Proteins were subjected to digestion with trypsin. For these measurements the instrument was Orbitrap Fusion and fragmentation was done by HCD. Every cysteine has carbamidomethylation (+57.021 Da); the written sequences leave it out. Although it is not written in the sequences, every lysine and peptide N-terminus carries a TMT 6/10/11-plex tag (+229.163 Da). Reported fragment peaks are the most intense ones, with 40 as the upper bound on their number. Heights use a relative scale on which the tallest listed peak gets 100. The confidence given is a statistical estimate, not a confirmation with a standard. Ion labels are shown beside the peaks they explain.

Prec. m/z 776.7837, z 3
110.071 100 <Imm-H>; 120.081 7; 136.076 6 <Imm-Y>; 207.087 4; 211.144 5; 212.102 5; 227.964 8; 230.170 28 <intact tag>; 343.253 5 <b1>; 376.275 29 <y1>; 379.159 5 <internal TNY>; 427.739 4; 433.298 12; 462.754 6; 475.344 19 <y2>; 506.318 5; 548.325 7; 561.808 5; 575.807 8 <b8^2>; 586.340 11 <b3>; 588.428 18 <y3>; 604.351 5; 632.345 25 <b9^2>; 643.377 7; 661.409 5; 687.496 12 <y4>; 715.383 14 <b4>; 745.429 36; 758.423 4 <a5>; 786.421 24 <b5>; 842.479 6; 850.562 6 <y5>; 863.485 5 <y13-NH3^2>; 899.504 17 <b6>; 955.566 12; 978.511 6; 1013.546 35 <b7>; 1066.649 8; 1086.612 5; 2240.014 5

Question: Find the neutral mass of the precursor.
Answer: 2327.329 Da, the result of (m/z minus 1.00728) times 3.

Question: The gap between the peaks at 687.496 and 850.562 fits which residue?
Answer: The residue matching the gap of 163.066 is tyrosine (Y), residue mass 163.063.

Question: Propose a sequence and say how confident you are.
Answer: LQDEAINHITNYVIVK, 0.99

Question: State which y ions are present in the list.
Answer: y1, y2, y3, y4 and y5.